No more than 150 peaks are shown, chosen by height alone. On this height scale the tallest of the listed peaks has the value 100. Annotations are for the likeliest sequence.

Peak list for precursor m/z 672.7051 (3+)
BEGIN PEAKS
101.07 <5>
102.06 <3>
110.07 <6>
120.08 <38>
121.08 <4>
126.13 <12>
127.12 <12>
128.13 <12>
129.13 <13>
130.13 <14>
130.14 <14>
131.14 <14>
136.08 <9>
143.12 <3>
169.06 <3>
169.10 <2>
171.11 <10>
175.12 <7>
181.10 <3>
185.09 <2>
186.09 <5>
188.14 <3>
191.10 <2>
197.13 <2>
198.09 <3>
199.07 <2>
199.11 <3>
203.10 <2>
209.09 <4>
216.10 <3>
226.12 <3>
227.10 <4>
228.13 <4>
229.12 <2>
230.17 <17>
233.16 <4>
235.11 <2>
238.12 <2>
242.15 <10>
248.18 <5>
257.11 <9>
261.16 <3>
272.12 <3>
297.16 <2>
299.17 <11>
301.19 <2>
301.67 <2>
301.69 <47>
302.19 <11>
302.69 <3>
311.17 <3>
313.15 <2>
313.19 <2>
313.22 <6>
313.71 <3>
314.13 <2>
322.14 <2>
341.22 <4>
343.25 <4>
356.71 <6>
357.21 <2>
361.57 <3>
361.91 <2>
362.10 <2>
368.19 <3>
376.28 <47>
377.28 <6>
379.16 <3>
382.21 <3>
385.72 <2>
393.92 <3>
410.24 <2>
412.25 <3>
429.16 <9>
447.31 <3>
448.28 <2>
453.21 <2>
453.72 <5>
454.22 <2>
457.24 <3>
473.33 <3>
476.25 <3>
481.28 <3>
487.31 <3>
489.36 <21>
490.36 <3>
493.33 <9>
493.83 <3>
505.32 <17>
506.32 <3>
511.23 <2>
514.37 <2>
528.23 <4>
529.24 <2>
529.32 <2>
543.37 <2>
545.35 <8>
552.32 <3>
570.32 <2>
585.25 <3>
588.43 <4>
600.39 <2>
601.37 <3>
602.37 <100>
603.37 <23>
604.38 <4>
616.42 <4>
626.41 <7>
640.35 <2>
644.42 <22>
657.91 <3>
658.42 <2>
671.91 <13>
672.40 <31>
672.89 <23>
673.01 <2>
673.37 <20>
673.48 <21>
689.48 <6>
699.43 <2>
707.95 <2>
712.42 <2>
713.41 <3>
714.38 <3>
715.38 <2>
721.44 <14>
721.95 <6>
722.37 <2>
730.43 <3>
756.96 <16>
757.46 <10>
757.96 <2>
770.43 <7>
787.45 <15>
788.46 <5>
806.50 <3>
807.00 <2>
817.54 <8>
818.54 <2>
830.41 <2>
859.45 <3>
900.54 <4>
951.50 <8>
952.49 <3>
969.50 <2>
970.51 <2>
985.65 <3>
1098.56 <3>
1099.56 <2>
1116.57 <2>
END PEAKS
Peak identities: 376.28 = y1, 505.32 = y2, 602.37 = y3, 301.69 = y3 2+, 730.43 = y4, 787.45 = y5, 900.54 = y6, 171.11 = b2, 242.15 = b3, 341.22 = b4, 412.25 = b5, 570.32 = b7, 714.38 = b9, 969.50 = b12, 1116.57 = b13, 487.31 = y2-H2O, 712.42 = y4-H2O, 713.41 = y4-NH3, 356.71 = y4-H2O 2+, 770.43 = y5-NH3, 385.72 = y5-NH3 2+, 481.28 = b6-H2O, 552.32 = b7-H2O, 951.50 = b12-H2O, 1098.56 = b13-H2O, 143.12 = a2, 313.22 = a4, 169.10 = PA internal, 186.09 = GQ internal, 198.09 = ASG-H2O internal, 199.11 = PE-CO internal, 209.09 = PE-H2O internal, 216.10 = ASG internal, 226.12 = QP internal, 227.10 = PE internal, 228.13 = GAV internal, 233.16 = FL-CO internal, 235.11 = SF internal, 261.16 = FL internal, 299.17 = LGQ internal, 313.15 = ASGP internal, 101.07 = immonium Q, 102.06 = immonium E, 120.08 = immonium F, 230.17 = whole tag, 126.13 = reporter, 127.12 = reporter, 128.13 = reporter, 129.13 = reporter, 130.13 = reporter, 130.14 = reporter, 131.14 = reporter, 121.08 = immonium F iso1, 302.19 = y3 2+ iso1, 302.69 = y3 2+ iso2, 357.21 = y4-H2O 2+ iso1, 377.28 = y1 iso1, 506.32 = y2 iso1, 603.37 = y3 iso1, 604.38 = y3 iso2, 715.38 = b9 iso1, 788.46 = y5 iso1, 952.49 = b12-H2O iso1, 970.51 = b12 iso1, 1099.56 = b13-H2O iso1
Best candidate: IGAVASASGPASFLGQPEK(+229.16) 0.99
Molecular formula: C87[13C]4H147N22[15N]O28 | Monoisotopic mass: 2015.0890 Da | Share of listed intensity explained: 58% | Backbone bonds with an ion: 13 of 18 | Observed mass: 2015.093 Da

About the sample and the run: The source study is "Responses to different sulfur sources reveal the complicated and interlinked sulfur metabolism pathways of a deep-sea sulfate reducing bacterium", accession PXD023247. This sample is of Oceanidesulfovibrio marinus origin. The sample: run type: fraction series; strain: CS1; material: cells. Digestion of the proteins employed trypsin. Recorded with HCD fragmentation (instrument: Q Exactive Plus).